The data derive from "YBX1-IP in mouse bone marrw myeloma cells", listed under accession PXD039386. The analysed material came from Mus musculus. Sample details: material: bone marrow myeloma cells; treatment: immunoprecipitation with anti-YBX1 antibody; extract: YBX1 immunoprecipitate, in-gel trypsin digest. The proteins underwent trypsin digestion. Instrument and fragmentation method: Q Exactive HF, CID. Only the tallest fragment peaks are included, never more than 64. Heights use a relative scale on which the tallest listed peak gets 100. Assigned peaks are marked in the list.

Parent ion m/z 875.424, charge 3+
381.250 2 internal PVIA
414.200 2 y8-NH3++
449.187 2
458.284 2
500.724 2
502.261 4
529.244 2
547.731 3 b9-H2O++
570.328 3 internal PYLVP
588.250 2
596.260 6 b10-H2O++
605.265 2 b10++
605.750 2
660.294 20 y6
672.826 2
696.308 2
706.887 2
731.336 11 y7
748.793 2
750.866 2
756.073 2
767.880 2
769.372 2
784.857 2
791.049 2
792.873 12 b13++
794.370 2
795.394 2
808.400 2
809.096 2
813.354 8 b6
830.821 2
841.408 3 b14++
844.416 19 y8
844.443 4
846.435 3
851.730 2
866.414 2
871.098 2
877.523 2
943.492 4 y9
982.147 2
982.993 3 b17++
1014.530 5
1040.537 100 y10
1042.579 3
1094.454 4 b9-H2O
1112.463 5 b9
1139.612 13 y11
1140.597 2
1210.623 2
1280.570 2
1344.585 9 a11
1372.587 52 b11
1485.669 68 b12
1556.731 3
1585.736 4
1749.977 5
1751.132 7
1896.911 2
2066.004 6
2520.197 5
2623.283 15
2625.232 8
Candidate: FNDEH(+57.02)IPDSPYLVPVIAPSDDAR - 0.15; else (+57.02)-FNDEHIPDSPYLVPVIAPSDDAR - 0.10; else FNDE(+57.02)HIPDSPYLVPVIAPSDDAR - 0.05; else something unlisted - 0.70